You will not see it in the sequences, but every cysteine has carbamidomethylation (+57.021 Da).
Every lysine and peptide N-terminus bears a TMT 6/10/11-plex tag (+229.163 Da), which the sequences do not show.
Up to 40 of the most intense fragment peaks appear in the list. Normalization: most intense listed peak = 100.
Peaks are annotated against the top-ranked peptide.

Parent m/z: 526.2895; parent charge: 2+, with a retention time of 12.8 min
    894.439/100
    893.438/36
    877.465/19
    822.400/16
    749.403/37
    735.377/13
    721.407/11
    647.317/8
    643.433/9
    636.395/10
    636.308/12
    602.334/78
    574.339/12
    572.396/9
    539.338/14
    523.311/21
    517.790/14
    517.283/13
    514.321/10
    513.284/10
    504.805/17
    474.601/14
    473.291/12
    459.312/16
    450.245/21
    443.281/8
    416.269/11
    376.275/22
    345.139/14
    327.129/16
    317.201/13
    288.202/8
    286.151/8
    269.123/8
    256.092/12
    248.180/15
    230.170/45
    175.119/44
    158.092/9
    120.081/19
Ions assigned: imm. F = 120.08 | y1-NH3 = 158.09 | y1 = 175.12 | intact tag = 230.17 | y2-NH3 = 286.15 | b1 = 317.20 | b2 = 416.27 | y3 = 450.25 | b3 = 473.29 | p-H2O++ = 517.28 | a4 = 574.34 | b4 = 602.33 | y5 = 636.31 | a5 = 721.41 | y6 = 735.38 | b5 = 749.40 | b6 = 877.47
Proposed sequence: SVGEFQR - 99%
Elemental formula: C43[13C]4H75N12[15N]O14 | Theoretical neutral mass: 1050.5661 Da | Explained intensity: 48% | Protein's organism: Chaetomium thermophilum

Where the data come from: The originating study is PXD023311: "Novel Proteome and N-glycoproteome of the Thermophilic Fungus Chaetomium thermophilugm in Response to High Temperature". This one is from Thermochaetoides thermophila. The sample: strain: CGMCC 3.17990; material: mycelium; medium: CCM medium; time: 3 days growth; temperature: 30, 50 and 55 °C mixed in one TMT set; fraction: 17. Proteins were subjected to digestion with trypsin. The instrument was Q Exactive Plus, and the fragmentation method was HCD.